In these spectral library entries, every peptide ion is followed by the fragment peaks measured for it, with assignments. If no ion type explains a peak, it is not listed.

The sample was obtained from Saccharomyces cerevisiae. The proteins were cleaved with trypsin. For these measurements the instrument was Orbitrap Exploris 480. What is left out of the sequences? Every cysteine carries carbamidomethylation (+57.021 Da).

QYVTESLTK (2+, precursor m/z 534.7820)
101.071	13	a1
129.102	33	y1-H2O
130.086	16	y1-NH3
136.076	31	Y immonium
147.113	35	y1
173.128	12	internal VT-CO
183.113	4	internal VT-H2O
201.124	10	internal VT
203.102	4	internal TE-CO
230.151	7	y2-H2O
231.098	5	internal TE
248.161	39	y2
264.134	33	a2
274.118	21	b2-H2O
275.103	7	b2-NH3
292.130	11	b2
300.120	6	internal TES-H2O
302.173	3	internal SLT
318.131	7	internal TES
361.247	8	y3
373.185	8	b3-H2O
374.173	4	b3-NH3
389.220	6	y7²⁺
391.198	4	b3
431.214	3	internal TESL
448.277	31	y4
474.240	3	b4-H2O
475.221	5	b4-NH3
525.778	59	p-H2O²⁺
559.310	6	y5-H2O
577.321	27	y5
603.275	8	b5-H2O
660.362	7	y6-H2O
678.368	100	y6
690.312	18	b6-H2O
759.431	5	y7-H2O
777.435	59	y7
803.402	7	b7-H2O
904.450	4	b8-H2O
940.505	9	y8
Confidence: 0.99

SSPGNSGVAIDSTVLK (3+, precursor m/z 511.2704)
129.102	18	y1-H2O
130.086	9	y1-NH3
147.077	47	a2
147.113	18	y1
175.071	37	b2
242.187	4	y2-H2O
260.197	23	y2
269.125	34	internal PGN
286.104	45	internal DST-H2O
304.115	5	internal DST
356.158	16	internal SPGN
359.265	7	y3
403.182	11	internal DSTV
413.179	18	internal PGNSG
460.316	6	y4
547.345	27	y5
569.232	6	b7-H2O
570.215	9	b7-NH3
644.364	5	y6-H2O
662.374	100	y6
668.303	5	b8-H2O
669.292	5	b8-NH3
679.371	6	y14²⁺
686.312	8	b8
740.329	4	b9-NH3
775.458	40	y7
846.495	45	y8
Confidence: 0.99

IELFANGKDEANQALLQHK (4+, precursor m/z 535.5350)
101.071	39	Q immonium
102.055	16	E immonium
110.071	28	H immonium
120.081	76	F immonium
129.103	32	y1-H2O
130.087	8	y1-NH3
147.113	22	y1
215.139	100	a2
225.124	6	b2-H2O
243.134	56	b2
266.162	11	y2-H2O
284.172	27	y2
319.702	5	y5²⁺
394.221	7	y3-H2O
395.206	11	y3-NH3
412.231	7	y3
525.316	20	y4
638.400	27	y5
709.442	26	y6
726.388	7	y13²⁺
774.889	5	y14-NH3²⁺
783.400	6	y14²⁺
810.405	8	y15-NH3²⁺
818.921	13	y15²⁺
820.461	6	y7-NH3
892.451	10	y16²⁺
1266.657	6	y11
Confidence: 0.99